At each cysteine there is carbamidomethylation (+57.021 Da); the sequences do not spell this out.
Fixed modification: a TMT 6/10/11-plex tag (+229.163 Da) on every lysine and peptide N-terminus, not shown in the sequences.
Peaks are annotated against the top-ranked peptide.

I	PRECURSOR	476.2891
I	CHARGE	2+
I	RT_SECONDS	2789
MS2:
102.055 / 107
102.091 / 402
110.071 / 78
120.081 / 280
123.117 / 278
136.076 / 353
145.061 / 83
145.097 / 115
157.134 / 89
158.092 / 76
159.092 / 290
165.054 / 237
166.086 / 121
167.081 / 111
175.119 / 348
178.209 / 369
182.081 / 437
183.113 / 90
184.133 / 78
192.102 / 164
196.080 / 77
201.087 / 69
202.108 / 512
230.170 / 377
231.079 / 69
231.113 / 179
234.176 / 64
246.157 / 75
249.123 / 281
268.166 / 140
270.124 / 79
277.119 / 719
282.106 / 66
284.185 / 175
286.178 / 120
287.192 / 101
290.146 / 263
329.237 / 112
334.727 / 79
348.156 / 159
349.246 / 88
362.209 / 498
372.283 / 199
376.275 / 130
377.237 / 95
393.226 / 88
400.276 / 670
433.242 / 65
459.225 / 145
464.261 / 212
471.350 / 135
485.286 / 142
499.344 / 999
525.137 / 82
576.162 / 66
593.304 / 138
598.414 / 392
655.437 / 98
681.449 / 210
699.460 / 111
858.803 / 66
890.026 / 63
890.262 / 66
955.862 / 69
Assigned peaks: y1 +Y at 182.081 | b1 +G at 287.192 | b2 +I at 400.276 | b3 +V at 499.344 | b4 +V at 598.414 | b5 +T at 699.460 | b5-H2O at 681.449 | a2 at 372.283 | a3 at 471.350 | immonium Y at 136.076 | whole tag at 230.170
Candidates:
- GIVVTAY, 98%
Modifications: only the fixed ones | Calculated mass: 950.5640 Da | Error: -0.3 ppm | Explained intensity: 31% | Species: Mus musculus | Measured neutral mass: 950.564 Da | Cleavage: one end was not made by the enzyme

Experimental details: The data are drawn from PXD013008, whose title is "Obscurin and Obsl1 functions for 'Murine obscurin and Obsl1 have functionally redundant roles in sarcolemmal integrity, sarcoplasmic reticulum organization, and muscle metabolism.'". organism=Mus musculus. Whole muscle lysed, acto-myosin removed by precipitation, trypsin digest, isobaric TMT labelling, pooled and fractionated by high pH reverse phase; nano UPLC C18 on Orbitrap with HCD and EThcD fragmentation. Experimental condition: run type: fraction series; material: tibialis anterior muscle. Peptides were generated by digestion with trypsin. The measurements used LTQ Orbitrap Elite as the mass spectrometer and HCD for fragmentation.